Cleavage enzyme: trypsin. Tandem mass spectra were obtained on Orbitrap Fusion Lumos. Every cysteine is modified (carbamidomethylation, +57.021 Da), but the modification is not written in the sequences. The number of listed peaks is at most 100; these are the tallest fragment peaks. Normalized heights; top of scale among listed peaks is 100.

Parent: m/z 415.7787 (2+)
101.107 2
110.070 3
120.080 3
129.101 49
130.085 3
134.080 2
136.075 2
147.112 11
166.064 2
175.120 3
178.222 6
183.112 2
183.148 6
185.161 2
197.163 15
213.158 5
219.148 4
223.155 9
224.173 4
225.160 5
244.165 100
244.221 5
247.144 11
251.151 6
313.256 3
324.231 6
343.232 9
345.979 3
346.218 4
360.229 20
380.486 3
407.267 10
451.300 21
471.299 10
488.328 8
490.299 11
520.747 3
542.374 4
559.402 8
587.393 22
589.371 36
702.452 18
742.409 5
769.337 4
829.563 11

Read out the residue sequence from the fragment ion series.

The precursor appears at m/z 415.7787 with charge 2+; its neutral mass is 829.543 Da.

y series, C-terminal end first, starting from the mass of water plus a proton (19.018):
y1 147.112: +128.094 = K
y2 244.165: +97.053 = P
y3 343.232: +99.067 = V
y4 490.299: +147.067 = F
y5 589.371: +99.072 = V
y6 702.452: +113.081 = L/I
What is left from the last y ion to MH+: 128.10 = K

We read the b series from the N-terminus, starting from a proton (1.007):
b? 488.328: +487.321 = a gap that this step does not resolve
b? 587.393: +99.065 = V
Step from the final b ion to the whole peptide (MH+ - H2O): 225.15 = a gap that could be K + P

The spectrum matches KIVFVPK, whose calculated mass is 829.543 Da. These steps cannot tell L from I.

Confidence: firm, 99%
Assigned peaks:
147.112  y1
244.165  y2
343.232  y3
490.299  y4
589.371  y5
702.452  y6
488.328  b4
587.393  b5
129.101  y1-H2O
130.085  y1-NH3
224.173  b2-H2O
225.160  b2-NH3
324.231  b3-NH3
471.299  b4-NH3
101.107  a1
313.256  a3
407.267  prec-NH3^2
213.158  internal IV
219.148  internal VF-CO
247.144  internal VF
360.229  internal IVF
120.080  Imm-F